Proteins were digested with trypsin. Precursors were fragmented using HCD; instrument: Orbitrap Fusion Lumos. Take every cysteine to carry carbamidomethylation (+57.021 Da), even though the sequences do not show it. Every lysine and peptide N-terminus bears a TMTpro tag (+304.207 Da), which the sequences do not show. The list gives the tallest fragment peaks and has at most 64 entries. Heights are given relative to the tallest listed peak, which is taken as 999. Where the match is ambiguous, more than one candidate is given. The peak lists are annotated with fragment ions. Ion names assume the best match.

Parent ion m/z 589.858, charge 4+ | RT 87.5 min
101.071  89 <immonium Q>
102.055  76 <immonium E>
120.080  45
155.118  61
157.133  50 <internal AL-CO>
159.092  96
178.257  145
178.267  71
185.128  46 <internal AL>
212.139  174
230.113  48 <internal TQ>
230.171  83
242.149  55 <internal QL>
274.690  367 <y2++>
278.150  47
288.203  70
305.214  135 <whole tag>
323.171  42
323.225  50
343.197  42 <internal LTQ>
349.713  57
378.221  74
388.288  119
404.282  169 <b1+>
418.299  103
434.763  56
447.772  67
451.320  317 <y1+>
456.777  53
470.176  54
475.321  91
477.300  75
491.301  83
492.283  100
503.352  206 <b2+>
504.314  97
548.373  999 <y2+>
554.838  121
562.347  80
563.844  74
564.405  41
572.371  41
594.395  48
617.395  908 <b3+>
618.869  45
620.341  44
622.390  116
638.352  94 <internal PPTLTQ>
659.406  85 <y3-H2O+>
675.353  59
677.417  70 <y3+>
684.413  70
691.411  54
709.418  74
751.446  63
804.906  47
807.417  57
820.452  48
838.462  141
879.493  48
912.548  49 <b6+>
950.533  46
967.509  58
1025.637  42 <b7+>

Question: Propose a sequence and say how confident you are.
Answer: VVNPPTLTQLQALEPK
Confidence: 99%

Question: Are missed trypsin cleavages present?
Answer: Zero missed sites.

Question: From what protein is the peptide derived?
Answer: Acyl-coenzyme A thioesterase 8 (Acot8, P58137), residues 190 to 205.

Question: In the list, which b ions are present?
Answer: b1, b2, b3, b6 and b7.